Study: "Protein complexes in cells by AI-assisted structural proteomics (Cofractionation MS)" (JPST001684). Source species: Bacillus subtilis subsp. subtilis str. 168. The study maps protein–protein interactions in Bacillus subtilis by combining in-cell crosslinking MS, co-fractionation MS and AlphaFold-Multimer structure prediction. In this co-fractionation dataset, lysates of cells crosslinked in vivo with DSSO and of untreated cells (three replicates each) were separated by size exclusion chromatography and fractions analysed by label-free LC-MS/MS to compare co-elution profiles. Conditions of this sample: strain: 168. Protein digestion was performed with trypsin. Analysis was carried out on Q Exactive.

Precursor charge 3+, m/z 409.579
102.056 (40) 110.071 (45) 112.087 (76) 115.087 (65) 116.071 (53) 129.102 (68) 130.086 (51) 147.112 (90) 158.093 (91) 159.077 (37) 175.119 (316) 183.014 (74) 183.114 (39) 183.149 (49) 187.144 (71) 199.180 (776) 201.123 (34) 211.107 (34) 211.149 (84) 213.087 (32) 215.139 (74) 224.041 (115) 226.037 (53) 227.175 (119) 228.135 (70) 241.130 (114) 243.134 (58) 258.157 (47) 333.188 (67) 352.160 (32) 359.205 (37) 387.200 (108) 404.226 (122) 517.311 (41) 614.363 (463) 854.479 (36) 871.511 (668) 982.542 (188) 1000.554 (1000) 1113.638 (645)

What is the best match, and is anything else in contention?
LLETRPIAGTR
Match probability: 0.99

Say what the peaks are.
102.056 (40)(immonium E) 110.071 (45)(?) 112.087 (76)(immonium R-NH3) 115.087 (65)(?) 116.071 (53)(?) 129.102 (68)(?) 130.086 (51)(?) 147.112 (90)(?) 158.093 (91)(y1-NH3) 159.077 (37)(internal GT) 175.119 (316)(y1) 183.014 (74)(?) 183.114 (39)(?) 183.149 (49)(?) 187.144 (71)(?) 199.180 (776)(a2) 201.123 (34)(?) 211.107 (34)(?) 211.149 (84)(?) 213.087 (32)(?) 215.139 (74)(internal LE-CO) 224.041 (115)(?) 226.037 (53)(?) 227.175 (119)(b2) 228.135 (70)(?) 241.130 (114)(?) 243.134 (58)(internal LE) 258.157 (47)(y2-H2O) 333.188 (67)(y3) 352.160 (32)(?) 359.205 (37)(?) 387.200 (108)(y4-NH3) 404.226 (122)(y4) 517.311 (41)(y5) 614.363 (463)(y6) 854.479 (36)(y8-NH3) 871.511 (668)(y8) 982.542 (188)(y9-H2O) 1000.554 (1000)(y9) 1113.638 (645)(y10)

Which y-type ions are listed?
y1, y3, y4, y5, y6, y8, y9 and y10.